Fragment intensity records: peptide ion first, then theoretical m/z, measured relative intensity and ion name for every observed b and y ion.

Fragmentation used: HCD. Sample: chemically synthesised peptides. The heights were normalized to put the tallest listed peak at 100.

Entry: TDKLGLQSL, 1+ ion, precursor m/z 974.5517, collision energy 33
(132.102 9)(y1) (345.177 36)(b3) (347.193 9)(y3) (458.261 100)(b4) (515.282 65)(b5) (628.366 72)(b6)
(630.382 14)(y6) (756.425 36)(b7) (758.477 32)(y7) (843.457 20)(b8)

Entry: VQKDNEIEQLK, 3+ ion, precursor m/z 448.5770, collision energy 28
(147.113 100)(y1) (228.134 21)(b2) (260.197 36)(y2) (357.674 7)(b6^2) (388.255 15)(y3) (517.298 73)(y4)
(558.798 46)(y9^2) (622.828 19)(y10^2) (630.382 46)(y5) (714.342 26)(b6) (759.425 9)(y6) (988.495 19)(y8)

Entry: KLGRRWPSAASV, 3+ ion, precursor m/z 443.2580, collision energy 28
(118.086 31)(y1) (205.118 25)(y2) (276.155 1)(y3) (399.248 1)(b6^2) (491.291 1)(b8^2) (526.809 10)(b9^2)
(543.794 3)(y10^2) (562.328 77)(b10^2) (600.336 8)(y11^2) (605.844 100)(b11^2) (611.410 1)(b5)

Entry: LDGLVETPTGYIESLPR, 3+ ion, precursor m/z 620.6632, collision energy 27
(175.119 7)(y1) (229.118 33)(b2) (272.172 18)(y2) (286.140 30)(b3) (357.711 6)(y6^2) (385.256 6)(y3)
(399.224 7)(b4) (472.288 33)(y4) (566.803 29)(y10^2) (601.330 100)(y5) (617.327 14)(y11^2) (714.414 47)(y6)
(877.478 7)(y7) (934.499 13)(y8) (983.504 7)(b10) (1035.547 8)(y9) (1132.600 14)(y10) (1146.568 6)(b11)

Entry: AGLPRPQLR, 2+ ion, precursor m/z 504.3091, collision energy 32
(129.066 7)(b2) (175.119 100)(y1) (242.150 14)(b3) (257.161 1)(y4^2) (288.203 9)(y2) (339.203 4)(b4)
(360.711 3)(b7^2) (383.738 38)(y6^2) (440.280 7)(y7^2) (468.791 7)(y8^2) (495.304 36)(b5) (513.314 66)(y4)
(592.357 7)(b6) (720.415 17)(b7) (766.468 8)(y6) (833.499 32)(b8)

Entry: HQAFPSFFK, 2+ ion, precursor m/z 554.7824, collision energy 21
(147.113 10)(y1) (266.125 68)(b2) (294.181 15)(y2) (313.171 1)(y5^2) (337.162 9)(b3) (441.250 1)(y3)
(484.230 12)(b4) (486.253 19)(y8^2) (528.282 1)(y4) (625.334 22)(y5) (668.315 4)(b6) (772.403 18)(y6)
(815.383 19)(b7) (843.440 100)(y7) (962.452 19)(b8) (971.499 51)(y8)

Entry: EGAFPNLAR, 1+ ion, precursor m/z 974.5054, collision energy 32
(175.119 91)(y1) (187.071 5)(b2) (246.156 14)(y2) (258.108 25)(b3) (359.240 11)(y3) (405.177 15)(b4)
(502.230 7)(b5) (570.336 40)(y5) (616.273 7)(b6) (717.404 13)(y6) (729.357 12)(b7) (845.463 100)(y8)